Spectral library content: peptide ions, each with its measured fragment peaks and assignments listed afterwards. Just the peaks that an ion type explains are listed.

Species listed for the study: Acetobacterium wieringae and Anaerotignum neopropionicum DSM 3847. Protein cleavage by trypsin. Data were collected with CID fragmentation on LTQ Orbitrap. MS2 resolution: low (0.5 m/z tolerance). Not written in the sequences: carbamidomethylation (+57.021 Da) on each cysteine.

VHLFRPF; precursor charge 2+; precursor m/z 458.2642
166.1	5	y1
219.1	3	b2-H2O
220.2	17	b2-NH3
237.2	43	b2
350.2	18	b3
408.7	63	y6^2
449.3	8	parent-H2O^2
566.5	37	y4
567.5	4	y4 isotope
653.3	8	b5
679.6	100	y5
680.6	8	y5 isotope
How sure: 99%

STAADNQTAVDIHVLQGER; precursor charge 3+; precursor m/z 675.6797
242.1	6	b3-H2O
476.3	15	y8^2
534.0	14	y9^2
602.5	6	y5
613.2	32	y17^3
619.2	11	y11^2
646.8	5	y18^3
654.1	16	b13-H2O^2
733.6	6	y13^2
790.6	20	y14^2
848.1	34	y15^2
883.8	80	y16^2
919.3	100	y17^2
How sure: 90%

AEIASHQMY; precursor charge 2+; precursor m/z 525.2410
173.0	10	a2
182.1	62	y1
201.0	15	b2
313.9	62	b3
434.8	9	b8^2
516.2	70	parent-H2O^2
665.1	40	y5
736.2	55	y6
849.4	41	y7
868.5	100	b8
How sure: 99%

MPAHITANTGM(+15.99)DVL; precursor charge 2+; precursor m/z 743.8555
571.4	5	b11^2
628.9	24	b12^2
651.4	11	y6 or b6
669.5	100	y13-H2O^2 or b13-H2O^2
678.2	64	y13^2 or b13^2
722.5	5	b7
734.4	56	parent-H2O^2
836.5	13	y8 or b8
937.6	10	y9 or b9
How sure: 98%